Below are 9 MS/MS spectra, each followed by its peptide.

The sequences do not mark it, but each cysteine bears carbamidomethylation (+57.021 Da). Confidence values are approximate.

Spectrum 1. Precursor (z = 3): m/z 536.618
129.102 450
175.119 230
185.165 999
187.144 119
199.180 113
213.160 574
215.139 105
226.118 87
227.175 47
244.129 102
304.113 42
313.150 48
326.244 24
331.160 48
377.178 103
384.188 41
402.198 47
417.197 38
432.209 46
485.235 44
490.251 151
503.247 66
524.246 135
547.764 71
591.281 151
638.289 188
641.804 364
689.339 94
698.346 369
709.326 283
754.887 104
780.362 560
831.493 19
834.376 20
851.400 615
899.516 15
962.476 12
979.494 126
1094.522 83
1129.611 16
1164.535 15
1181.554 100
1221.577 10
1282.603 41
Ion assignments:
175.12: y1
185.17: a2
187.14: int. LT-CO
199.18: int. LL-CO
213.16: b2
215.14: int. LT
227.18: int. LL
244.13: int. DK
304.11: int. TSD
313.15: int. SDK-H2O
326.24: b3
331.16: int. SDK
377.18: y3
402.20: int. SDKA
417.20: y8-H2O 2+
432.21: int. TSDK
490.25: y9 2+
524.25: y4
547.76: y10 2+
591.28: y11 2+
638.29: y5
641.80: y12 2+
689.34: y13-H2O 2+
698.35: y13 2+
709.33: y6
754.89: y14 2+
780.36: y7
834.38: y8-NH3
851.40: y8
899.52: b9
962.48: y9-NH3
979.49: y9
1094.52: y10
1164.54: y11-NH3
1181.55: y11
1282.60: y12
Peptide matches: {"VLLTSDKAAANFSDR": "high, 99%"}
Modified residues: none

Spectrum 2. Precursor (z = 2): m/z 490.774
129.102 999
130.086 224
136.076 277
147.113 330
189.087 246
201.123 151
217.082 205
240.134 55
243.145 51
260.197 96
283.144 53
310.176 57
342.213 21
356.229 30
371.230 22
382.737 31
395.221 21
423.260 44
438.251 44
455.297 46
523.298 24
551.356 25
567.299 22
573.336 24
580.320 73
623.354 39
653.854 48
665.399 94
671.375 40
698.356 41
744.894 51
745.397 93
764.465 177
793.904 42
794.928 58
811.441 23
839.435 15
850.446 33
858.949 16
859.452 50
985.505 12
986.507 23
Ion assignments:
129.10: y1-H2O
130.09: y1-NH3
136.08: Imm-Y
147.11: y1
189.09: a2
217.08: b2
243.15: int. NK
310.18: y2
342.21: int. VNK
356.23: int. NKL
382.74: y6 2+
423.26: y3
438.25: y7-H2O 2+
455.30: int. VNKL
551.36: y4
665.40: y5
671.38: b6
764.47: y6
Peptide matches: {"SEVNKLYK": "high, 99%"}
Modified residues: none

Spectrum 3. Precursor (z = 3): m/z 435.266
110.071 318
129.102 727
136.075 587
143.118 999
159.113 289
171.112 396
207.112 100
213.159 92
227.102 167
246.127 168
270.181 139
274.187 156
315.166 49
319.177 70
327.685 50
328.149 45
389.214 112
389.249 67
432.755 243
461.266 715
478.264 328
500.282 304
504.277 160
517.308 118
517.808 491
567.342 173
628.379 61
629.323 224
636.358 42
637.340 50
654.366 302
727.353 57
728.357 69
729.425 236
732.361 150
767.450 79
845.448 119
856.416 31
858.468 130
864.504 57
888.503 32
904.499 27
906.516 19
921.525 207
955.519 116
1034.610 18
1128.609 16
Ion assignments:
110.07: Imm-H
129.10: y1-H2O
143.12: a2
171.11: b2
213.16: int. LV
270.18: b3
319.18: y5-NH3 2+
327.69: y5 2+
389.21: y3
432.76: y7 2+
461.27: y8 2+
500.28: y4-NH3
517.31: y4
517.81: y9 2+
567.34: y10 2+
637.34: y5-NH3
654.37: y5
767.45: y6
864.50: y7
904.50: y8-NH3
921.53: y8
1034.61: y9
Peptide matches: {"GLVLGPIHKNQK": "high, 99%"}
Modified residues: none

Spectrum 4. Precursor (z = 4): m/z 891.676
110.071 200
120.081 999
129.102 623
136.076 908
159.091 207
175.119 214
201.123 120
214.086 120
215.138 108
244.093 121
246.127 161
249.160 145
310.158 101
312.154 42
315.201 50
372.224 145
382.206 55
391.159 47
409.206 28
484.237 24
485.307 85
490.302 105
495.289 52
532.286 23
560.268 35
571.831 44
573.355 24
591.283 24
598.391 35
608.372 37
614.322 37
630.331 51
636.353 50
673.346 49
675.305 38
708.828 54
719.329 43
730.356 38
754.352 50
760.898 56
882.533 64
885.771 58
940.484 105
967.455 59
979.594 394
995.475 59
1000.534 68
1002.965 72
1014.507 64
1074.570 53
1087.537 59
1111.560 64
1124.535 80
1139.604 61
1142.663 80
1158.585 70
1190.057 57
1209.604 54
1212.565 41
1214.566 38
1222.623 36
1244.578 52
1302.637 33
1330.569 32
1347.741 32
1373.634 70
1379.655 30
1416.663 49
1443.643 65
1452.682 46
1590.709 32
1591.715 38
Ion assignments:
110.07: Imm-H
120.08: Imm-F
129.10: y1-H2O
136.08: Imm-Y
201.12: y2-NH3
249.16: a2
315.20: y3
372.22: y4
382.21: int. PGQV
485.31: y5
490.30: y10 2+
495.29: int. PGQVL
571.83: y11 2+
598.39: y6
608.37: int. PGQVLI
882.53: y9
979.59: y10
1142.66: y11
1330.57: b12
1443.64: b13
1590.71: b14
1591.72: b14 isotope
Peptide matches: {"LYDVCPHVSDSGLFFDDSYGFYPGQVLIGPAK": "fairly high, 90%"}
Modified residues: only the fixed ones

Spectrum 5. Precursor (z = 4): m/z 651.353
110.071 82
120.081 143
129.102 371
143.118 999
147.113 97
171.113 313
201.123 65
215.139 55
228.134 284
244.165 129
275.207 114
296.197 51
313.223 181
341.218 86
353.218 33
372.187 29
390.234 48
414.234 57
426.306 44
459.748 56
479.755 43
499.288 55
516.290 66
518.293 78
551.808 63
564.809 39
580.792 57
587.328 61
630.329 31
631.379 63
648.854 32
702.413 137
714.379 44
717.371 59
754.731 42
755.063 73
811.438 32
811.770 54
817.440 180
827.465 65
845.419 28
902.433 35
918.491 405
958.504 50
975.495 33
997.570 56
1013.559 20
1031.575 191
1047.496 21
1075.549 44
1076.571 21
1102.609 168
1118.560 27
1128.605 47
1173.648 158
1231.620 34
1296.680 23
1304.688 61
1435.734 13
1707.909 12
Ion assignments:
129.10: y1-H2O
143.12: a2
147.11: y1
171.11: b2
201.12: int. LS
215.14: int. LT
228.13: b3
275.21: y2
313.22: a4
341.22: b4
372.19: int. QDK
390.23: y3
459.75: y8 2+
516.29: y9 2+
518.29: y4
551.81: y10 2+
587.33: y11 2+
631.38: y5
702.41: y6
754.73: y20 3+
755.06: y20 3+ isotope
811.44: y22 3+
811.77: y22 3+ isotope
817.44: y7
902.43: y16-NH3 2+
918.49: y8
1013.56: y9-H2O
1031.58: y9
1102.61: y10
1173.65: y11
1304.69: y12
1435.73: y13
Peptide matches: {"GLGILSLKQQEMMAALTDAIQDKK": "high, 99%"}
Modified residues: none

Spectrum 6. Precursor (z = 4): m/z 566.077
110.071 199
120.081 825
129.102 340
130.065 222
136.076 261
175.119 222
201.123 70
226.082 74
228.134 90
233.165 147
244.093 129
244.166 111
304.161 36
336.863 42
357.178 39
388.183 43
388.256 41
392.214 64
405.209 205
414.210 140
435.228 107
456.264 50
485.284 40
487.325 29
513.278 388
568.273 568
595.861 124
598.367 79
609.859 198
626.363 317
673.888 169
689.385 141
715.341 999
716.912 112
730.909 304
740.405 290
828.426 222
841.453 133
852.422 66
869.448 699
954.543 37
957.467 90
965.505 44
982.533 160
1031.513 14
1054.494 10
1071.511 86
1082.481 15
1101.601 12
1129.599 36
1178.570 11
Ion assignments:
129.10: y1-H2O
244.17: y4 2+
336.86: b8 3+
388.26: y3
487.33: y4
609.86: b10 2+
673.89: b11 2+
730.91: b12 2+
Peptide matches: {"WIRDALRPPLQNINSVQLK": "fairly high, 90%"}
Modified residues: none

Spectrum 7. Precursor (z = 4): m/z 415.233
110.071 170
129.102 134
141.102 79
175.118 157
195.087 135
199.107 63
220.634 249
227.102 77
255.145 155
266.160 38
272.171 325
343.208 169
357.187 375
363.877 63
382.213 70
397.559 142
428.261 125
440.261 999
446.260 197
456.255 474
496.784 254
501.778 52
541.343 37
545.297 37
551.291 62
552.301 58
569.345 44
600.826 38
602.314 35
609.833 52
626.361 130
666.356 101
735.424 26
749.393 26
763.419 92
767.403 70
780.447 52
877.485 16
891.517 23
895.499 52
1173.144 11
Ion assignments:
110.07: Imm-H
175.12: y1
195.09: int. GH
199.11: int. TP
220.63: y4 2+
227.10: int. PE
255.15: b7 3+
266.16: int. HK
272.17: y2
343.21: y3
357.19: b3
363.88: b10 3+
382.21: b7 2+
428.26: a4
440.26: y4
446.26: b8 2+
456.26: b4
496.78: b9 2+
541.34: a5
545.30: y10 2+
551.29: y5-H2O
569.35: b5
600.83: b11-H2O 2+
609.83: b11 2+
626.36: b6
666.36: y6
735.42: a7
749.39: y7-H2O
763.42: b7
767.40: y7
877.49: y8-H2O
891.52: b8
895.50: y8
Peptide matches: {"RAEVLGHKTPEPAPR": "high, 99%"}
Modified residues: none

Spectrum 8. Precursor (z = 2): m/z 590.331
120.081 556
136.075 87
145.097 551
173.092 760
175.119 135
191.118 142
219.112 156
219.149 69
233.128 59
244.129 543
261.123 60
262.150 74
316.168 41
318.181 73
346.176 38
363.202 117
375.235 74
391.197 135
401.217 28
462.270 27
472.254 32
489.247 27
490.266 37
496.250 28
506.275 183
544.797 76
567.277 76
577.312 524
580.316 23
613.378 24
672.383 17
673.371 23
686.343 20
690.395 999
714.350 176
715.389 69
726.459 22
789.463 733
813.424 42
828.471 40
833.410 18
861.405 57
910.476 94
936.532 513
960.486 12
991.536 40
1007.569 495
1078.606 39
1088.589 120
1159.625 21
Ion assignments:
120.08: Imm-F
145.10: a2
173.09: b2
175.12: y1
191.12: int. AF-CO
219.11: int. AF
244.13: b3
262.15: y2
316.17: int. LAM
318.18: int. AFV
363.20: a4
375.24: y3
391.20: b4
462.27: a5
472.25: b5-H2O
489.25: y4-NH3
490.27: b5
506.28: y4
577.31: y5
672.38: y6-H2O
673.37: y6-NH3
690.40: y6
789.46: y7
936.53: y8
1007.57: y9
1078.61: y10
Peptide matches: {"TAAFVLAMLSR": "high, 99%"}
Modified residues: none

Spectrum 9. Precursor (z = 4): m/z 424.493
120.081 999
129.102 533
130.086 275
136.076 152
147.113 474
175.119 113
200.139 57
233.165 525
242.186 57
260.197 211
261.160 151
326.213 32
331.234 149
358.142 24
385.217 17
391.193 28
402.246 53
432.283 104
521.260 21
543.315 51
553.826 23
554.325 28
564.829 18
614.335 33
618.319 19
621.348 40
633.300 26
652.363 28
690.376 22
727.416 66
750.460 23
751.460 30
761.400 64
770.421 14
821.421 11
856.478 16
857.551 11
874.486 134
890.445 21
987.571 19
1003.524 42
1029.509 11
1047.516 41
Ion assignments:
120.08: Imm-F
129.10: y1-H2O
130.09: y1-NH3
147.11: y1
233.17: a2
242.19: y2-H2O
260.20: y2
261.16: b2
331.23: y3
358.14: int. PEM
432.28: y4
543.32: y5-H2O
652.36: y11-H2O 2+
690.38: y6-H2O
821.42: y7-H2O
987.57: b8
1047.52: y9-H2O
Peptide matches: {"FIIKKPEMFETAIK": "fairly high, 90%"}
Modified residues: none

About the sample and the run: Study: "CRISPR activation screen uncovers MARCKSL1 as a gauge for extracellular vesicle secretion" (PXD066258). Sample origin: Homo sapiens. Digestion: trypsin. Fragmentation | HCD.